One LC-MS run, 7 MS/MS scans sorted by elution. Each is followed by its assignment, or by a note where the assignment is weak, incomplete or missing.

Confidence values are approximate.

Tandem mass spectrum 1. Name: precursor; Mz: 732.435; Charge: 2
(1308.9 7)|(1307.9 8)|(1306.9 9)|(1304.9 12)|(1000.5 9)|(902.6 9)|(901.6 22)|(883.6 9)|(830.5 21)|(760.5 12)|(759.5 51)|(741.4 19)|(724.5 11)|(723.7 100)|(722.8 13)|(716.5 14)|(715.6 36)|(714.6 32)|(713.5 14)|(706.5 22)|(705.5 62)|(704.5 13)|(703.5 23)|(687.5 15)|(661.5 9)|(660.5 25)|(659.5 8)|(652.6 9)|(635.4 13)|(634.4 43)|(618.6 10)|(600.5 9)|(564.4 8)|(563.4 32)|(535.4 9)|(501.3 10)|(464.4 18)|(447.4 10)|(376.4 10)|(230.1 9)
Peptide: [TMT6plex]-SFVAAP[Oxidation]AQAK[TMT6plex]
How sure: fair
Alternative assignments: none found
Measured neutral mass: 1462.855 Da
Ion assignments: y1 (376.4) | y2 (447.4) | b2 (464.4) | a3 (535.4) | b3 (563.4) | b3 M+1 (564.4) | b4 (634.4) | b4 M+1 (635.4) | b5-H2O (687.5) | b5 (705.5) | b5 M+1 (706.5) | parent-H2O(2+) (723.7) | y5 (759.5) | y5 M+1 (760.5) | y6 (830.5) | y7-H2O (883.6) | y7 (901.6) | y7 M+1 (902.6) | y8 or b8-NH3 (1000.5)

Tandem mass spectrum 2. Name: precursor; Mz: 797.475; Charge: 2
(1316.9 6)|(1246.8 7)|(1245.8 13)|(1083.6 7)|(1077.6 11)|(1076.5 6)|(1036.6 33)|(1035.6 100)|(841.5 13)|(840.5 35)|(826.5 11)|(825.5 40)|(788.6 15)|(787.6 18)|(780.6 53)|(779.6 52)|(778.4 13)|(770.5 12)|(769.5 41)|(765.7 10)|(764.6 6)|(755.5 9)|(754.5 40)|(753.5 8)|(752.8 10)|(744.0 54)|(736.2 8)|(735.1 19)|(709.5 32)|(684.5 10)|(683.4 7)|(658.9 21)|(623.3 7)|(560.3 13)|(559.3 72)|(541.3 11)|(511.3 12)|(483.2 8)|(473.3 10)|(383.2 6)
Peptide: none found
Measured neutral mass: 1592.935 Da

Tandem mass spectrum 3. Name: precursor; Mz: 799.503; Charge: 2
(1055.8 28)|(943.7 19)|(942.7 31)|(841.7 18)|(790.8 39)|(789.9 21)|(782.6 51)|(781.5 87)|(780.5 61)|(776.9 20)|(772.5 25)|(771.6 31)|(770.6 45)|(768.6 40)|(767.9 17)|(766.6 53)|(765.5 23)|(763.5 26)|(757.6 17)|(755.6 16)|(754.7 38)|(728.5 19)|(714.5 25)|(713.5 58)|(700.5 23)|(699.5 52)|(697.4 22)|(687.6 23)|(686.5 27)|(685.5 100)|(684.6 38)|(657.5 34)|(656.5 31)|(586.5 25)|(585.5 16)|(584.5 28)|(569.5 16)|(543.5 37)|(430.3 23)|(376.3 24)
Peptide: [TMT6plex]-SLILTAIAH[Oxidation]GK[TMT6plex]
How sure: fair
Alternative assignments: none found
Measured neutral mass: 1596.991 Da
Ion assignments: y1 (376.3) | b2 (430.3) | b3 (543.5) | y3 (586.5) | b4 (656.5) | y4 (657.5) | b5 (757.6) | y5 (770.6) | parent-H2O(2+) (790.8) | y6 (841.7) | y7 (942.7) | y7 M+1 (943.7) | y8 (1055.8)

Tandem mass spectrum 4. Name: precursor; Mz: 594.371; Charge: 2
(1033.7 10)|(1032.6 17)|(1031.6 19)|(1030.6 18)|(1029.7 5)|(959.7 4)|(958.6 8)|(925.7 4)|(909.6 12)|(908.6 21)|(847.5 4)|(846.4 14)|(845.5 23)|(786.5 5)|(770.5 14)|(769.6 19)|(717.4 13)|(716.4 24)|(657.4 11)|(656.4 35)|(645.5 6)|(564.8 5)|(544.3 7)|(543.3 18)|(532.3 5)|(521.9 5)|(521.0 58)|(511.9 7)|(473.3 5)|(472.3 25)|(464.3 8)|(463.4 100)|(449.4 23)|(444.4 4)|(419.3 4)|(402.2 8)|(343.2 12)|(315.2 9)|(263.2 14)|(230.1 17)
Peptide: [TMT6plex]-IEAIIRPF
How sure: firm
Alternative assignments: none found
Species: Synechococcus elongatus
Measured neutral mass: 1186.727 Da
Cleavage: one end was not made by the enzyme
Ion assignments: y2 (263.2) | a1 (315.2) | b1 (343.2) | y3-NH3 (402.2) | y3 (419.3) | a2 (444.4) | b6(2+) (463.4) | b2 (472.3) | b2 M+1 (473.3) | b7(2+) (511.9) | y4 (532.3) | b3 (543.3) | b3 M+1 (544.3) | y5 (645.5) | b4 (656.4) | b4 M+1 (657.4) | y6 (716.4) | y6 M+1 (717.4) | b5 (769.6) | y7 (845.5) | y7 M+1 (846.4) | b6-NH3 (908.6) | b6-NH3 M+1 (909.6) | b6 (925.7)

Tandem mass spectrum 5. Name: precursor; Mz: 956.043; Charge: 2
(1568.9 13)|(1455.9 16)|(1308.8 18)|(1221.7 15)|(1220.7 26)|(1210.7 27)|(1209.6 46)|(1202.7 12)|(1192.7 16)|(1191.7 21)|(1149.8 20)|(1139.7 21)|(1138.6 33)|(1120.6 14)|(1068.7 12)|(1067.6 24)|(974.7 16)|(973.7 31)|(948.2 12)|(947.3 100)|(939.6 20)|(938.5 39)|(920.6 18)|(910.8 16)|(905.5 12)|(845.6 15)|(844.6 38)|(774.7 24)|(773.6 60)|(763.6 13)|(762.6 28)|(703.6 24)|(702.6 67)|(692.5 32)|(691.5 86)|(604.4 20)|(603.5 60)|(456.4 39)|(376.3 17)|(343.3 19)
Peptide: no confident match
Measured neutral mass: 1910.071 Da

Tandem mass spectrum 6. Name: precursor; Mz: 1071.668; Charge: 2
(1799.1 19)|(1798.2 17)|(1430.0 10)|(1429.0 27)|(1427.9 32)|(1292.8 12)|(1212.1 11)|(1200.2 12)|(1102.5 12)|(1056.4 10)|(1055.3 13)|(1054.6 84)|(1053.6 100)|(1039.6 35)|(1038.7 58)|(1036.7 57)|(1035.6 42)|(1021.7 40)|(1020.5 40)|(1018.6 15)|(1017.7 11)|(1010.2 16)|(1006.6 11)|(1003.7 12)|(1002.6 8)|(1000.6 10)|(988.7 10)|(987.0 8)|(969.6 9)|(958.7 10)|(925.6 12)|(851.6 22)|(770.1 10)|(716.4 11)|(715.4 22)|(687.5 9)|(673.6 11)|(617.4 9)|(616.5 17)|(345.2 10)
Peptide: [TMT6plex]-N[Deamidated]GTIVPLGFLQVALLK[TMT6plex]
How sure: speculative
Alternative assignments: none found
Measured neutral mass: 2141.321 Da
Ion assignments: b1 (345.2) | b4 (616.5) | b4 M+1 (617.4) | y4 (673.6) | a5 (687.5) | b5 (715.4) | b5 M+1 (716.4) | b7 (925.6) | y11 (1427.9) | y11 M+1 (1429.0) | y15 (1798.2) | y15 M+1 (1799.1)

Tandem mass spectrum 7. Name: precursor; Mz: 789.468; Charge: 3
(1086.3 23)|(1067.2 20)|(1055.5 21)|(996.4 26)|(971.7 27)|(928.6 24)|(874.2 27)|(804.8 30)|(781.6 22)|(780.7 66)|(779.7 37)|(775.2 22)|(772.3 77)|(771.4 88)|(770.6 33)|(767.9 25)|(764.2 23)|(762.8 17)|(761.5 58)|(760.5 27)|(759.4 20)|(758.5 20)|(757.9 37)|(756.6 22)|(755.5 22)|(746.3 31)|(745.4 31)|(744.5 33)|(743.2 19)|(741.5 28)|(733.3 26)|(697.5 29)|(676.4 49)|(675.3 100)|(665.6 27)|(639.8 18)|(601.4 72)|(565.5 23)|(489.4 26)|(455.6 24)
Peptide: [TMT6plex]-AVPVTVIQAGP[Oxidation]C[Carbamidomethyl]PITQIK[TMT6plex]
How sure: speculative
Alternative assignments: none found
Measured neutral mass: 2365.382 Da
Ion assignments: y2 (489.4) | y8(2+) (601.4) | b11(2+) (639.8) | y10(2+) (665.6) | b5 (697.5) | b13-H2O(2+) (759.4) | y6 (928.6) | b17(2+) (996.4)

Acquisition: Sample: Synechococcus elongatus PCC 7942 = FACHB-805. Pellet and supernatant proteins chloroform-methanol extracted, trypsin digested, TMT labelled and fractionated; nano C18 Reprosil column, 180 min ACN gradient, Orbitrap Fusion Lumos DDA top20 HCD. Sample details: strain: PCC 7942; time: dusk; extract: soluble supernatant fraction. Peptides were produced with trypsin as the protease. The peptide ions were fragmented by CID; the mass spectrometer was Orbitrap Fusion Lumos. Fragments were measured at unit resolution, so match them within 0.5 m/z.